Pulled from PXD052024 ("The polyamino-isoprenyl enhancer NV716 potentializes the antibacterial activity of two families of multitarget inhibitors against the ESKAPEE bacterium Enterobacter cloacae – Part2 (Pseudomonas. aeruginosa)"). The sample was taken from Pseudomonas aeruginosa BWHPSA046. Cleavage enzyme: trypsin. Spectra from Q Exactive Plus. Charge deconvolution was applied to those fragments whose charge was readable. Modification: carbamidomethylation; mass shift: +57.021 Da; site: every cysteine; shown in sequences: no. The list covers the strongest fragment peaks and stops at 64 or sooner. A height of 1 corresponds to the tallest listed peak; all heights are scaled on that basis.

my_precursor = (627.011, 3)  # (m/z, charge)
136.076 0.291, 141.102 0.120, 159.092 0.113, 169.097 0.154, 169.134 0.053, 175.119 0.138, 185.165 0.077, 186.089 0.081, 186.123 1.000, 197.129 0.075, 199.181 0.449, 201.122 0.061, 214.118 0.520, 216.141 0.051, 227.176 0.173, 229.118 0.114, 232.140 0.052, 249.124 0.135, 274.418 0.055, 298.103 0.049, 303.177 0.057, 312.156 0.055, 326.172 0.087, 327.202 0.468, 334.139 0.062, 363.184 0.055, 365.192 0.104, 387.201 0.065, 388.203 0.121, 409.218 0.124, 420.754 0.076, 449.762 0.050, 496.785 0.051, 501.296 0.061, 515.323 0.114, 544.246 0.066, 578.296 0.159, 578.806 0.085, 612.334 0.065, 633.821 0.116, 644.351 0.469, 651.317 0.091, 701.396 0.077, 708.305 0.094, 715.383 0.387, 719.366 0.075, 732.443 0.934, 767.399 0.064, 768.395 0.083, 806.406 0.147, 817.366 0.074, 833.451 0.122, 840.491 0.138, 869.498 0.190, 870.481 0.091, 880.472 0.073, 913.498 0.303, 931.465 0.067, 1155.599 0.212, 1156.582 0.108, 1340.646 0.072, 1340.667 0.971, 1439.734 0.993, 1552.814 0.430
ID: NVLLVGQGNDHPLLFSR
Certainty: 99%
Other contenders: nothing close
Calculated mass: 1878.0112 Da
Explained intensity: 59%
From protein: tRNA-specific 2-thiouridylase MnmA (mnmA, Q9I0L2)
Species: Pseudomonas aeruginosa
Measured neutral mass: 1878.011 Da
Order not fixed by the main ion series: N1-V2, G6-Q7, G8-D10, P12-L14, F15-S16
Fragment matches:
136.076 0.291 "n/a", 141.102 0.120 "n/a", 159.092 0.113 "n/a", 169.097 0.154 "n/a", 169.134 0.053 "n/a", 175.119 0.138 "y1", 185.165 0.077 "n/a", 186.089 0.081 "int. GQ", 186.123 1.000 "a2", 197.129 0.075 "n/a", 199.181 0.449 "int. LL-CO", 201.122 0.061 "n/a", 214.118 0.520 "b2", 216.141 0.051 "n/a", 227.176 0.173 "int. LL", 229.118 0.114 "n/a", 232.140 0.052 "n/a", 249.124 0.135 "n/a", 274.418 0.055 "n/a", 298.103 0.049 "n/a", 303.177 0.057 "n/a", 312.156 0.055 "n/a", 326.172 0.087 "n/a", 327.202 0.468 "b3", 334.139 0.062 "n/a", 363.184 0.055 "n/a", 365.192 0.104 "n/a", 387.201 0.065 "n/a", 388.203 0.121 "n/a", 409.218 0.124 "y3", 420.754 0.076 "n/a", 449.762 0.050 "n/a", 496.785 0.051 "n/a", 501.296 0.061 "n/a", 515.323 0.114 "n/a", 544.246 0.066 "n/a", 578.296 0.159 "y10^2", 578.806 0.085 "n/a", 612.334 0.065 "n/a", 633.821 0.116 "y11-NH3^2", 644.351 0.469 "n/a", 651.317 0.091 "n/a", 701.396 0.077 "n/a", 708.305 0.094 "n/a", 715.383 0.387 "n/a", 719.366 0.075 "n/a", 732.443 0.934 "y6", 767.399 0.064 "n/a", 768.395 0.083 "y14-NH3^2", 806.406 0.147 "n/a", 817.366 0.074 "n/a", 833.451 0.122 "y15^2", 840.491 0.138 "n/a", 869.498 0.190 "y7", 870.481 0.091 "n/a", 880.472 0.073 "n/a", 913.498 0.303 "n/a", 931.465 0.067 "n/a", 1155.599 0.212 "y10", 1156.582 0.108 "n/a", 1340.646 0.072 "n/a", 1340.667 0.971 "y12", 1439.734 0.993 "y13", 1552.814 0.430 "y14"